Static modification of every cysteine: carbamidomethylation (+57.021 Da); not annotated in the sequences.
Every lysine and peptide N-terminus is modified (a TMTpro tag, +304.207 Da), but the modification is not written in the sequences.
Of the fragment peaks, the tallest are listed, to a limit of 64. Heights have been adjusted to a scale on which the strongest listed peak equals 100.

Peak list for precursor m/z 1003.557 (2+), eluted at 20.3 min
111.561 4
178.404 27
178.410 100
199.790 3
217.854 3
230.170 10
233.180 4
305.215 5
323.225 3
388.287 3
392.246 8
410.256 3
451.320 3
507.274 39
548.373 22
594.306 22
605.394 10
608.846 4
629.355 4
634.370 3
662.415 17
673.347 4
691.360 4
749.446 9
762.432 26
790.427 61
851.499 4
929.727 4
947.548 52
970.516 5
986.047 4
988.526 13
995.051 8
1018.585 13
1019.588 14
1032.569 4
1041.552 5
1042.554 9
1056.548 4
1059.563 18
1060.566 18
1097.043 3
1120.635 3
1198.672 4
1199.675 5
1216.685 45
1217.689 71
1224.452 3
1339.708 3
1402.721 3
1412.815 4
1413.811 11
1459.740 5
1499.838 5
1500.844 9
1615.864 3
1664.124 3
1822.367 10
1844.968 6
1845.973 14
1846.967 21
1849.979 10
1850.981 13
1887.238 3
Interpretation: SDSPVPTAPTSGGPK
Probability correct: 99%
Modified residues: only the fixed ones
Theoretical neutral mass: 2005.0977 Da
Share of listed intensity explained: 53%
Cleavages seen: 12 of 14
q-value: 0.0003
Protein match: N(6)-adenosine-methyltransferase catalytic subunit METTL3 (METTL3, Q86U44)
Protein positions: 48-62
Organism: Homo sapiens
Order not shown by the fragments: P6-T7, P9-T10
Ions assigned: 305.215 whole tag; 392.246 b_1; 451.320 y_1; 507.274 b_2; 548.373 y_2; 594.306 b_3; 605.394 y_3; 608.846 y_10++; 662.415 y_4; 673.347 b_4-H2O; 691.360 b_4; 749.446 y_5; 762.432 a_5; 790.427 b_5; 947.548 y_7; 970.516 b_7-H2O; 988.526 b_7; 995.051 precursor-NH3++; 1018.585 y_8; 1019.588 y_8 M+1; 1041.552 b_8-H2O; 1059.563 b_8; 1060.566 b_8 M+1; 1198.672 y_10-H2O; 1199.675 y_10-H2O M+1; 1216.685 y_10; 1412.815 y_12; 1499.838 y_13

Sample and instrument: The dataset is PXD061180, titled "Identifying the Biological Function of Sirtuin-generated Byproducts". The sample originates from Homo sapiens. Experimental condition: strain: HCT116; material: cell lysate; extract: soluble fraction after 48-58 °C heat gradient; multiplexed treatments: water control, O-acetyl-ADP-ribose, ADP-ribose, nicotinamide, NAD, AMP (1 mM each). The enzyme used for digestion was trypsin. Note that the data were acquired on Orbitrap Fusion Lumos with HCD fragmentation.